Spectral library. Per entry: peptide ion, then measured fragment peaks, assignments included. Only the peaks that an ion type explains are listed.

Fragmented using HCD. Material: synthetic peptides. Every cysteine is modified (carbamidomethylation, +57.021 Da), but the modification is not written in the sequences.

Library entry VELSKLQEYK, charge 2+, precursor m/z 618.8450
102.055:7 "immonium E"
129.102:88 "y1-H2O+"
130.086:32 "y1-NH3+"
136.076:45 "immonium Y"
147.113:50 "y1+"
198.124:4 "internal-SK-H2O"
201.123:98 "a2+"
215.139:17 "internal-EL-CO"
216.134:28 "internal-SK"
225.124:4 "internal-EL-H2O"
229.118:100 "b2+"
240.098:3 "internal-QE-H2O"
242.150:12 "internal-LQ"
243.135:6 "internal-EL"
258.108:8 "internal-QE"
292.165:8 "y2-H2O+"
310.176:43 "y2+"
311.210:5 "internal-LSK-H2O"
312.154:3 "internal-ELS-H2O"
329.220:9 "internal-LSK"
330.166:3 "internal-ELS"
342.204:7 "b3+"
371.194:16 "internal-LQE"
404.732:6 "y6++"
421.214:11 "y3-H2O+"
429.236:4 "b4+"
439.217:9 "y3+"
442.302:8 "internal-LSKL"
448.248:12 "y7++"
457.276:5 "internal-SKLQ"
499.291:4 "internal-KLQE"
504.787:10 "y8++"
534.253:4 "internal-LQEY"
549.265:9 "y4-H2O+"
550.248:11 "y4-NH3+"
560.307:14 "y9-H2O++"
567.276:21 "y4+"
569.303:11 "y9++"
609.833:3 "parent-H2O++"
652.402:6 "b6-H2O+"
662.348:5 "y5-H2O+"
670.412:5 "b6+"
680.362:41 "y5+"
808.459:18 "y6+"
877.477:5 "y7-H2O+"
878.455:4 "y7-NH3+"
895.486:53 "y7+"
990.560:4 "y8-H2O+"
991.554:6 "y8-NH3+"
1008.573:36 "y8+"
1137.618:9 "y9+"
Confidence: near certain, 99%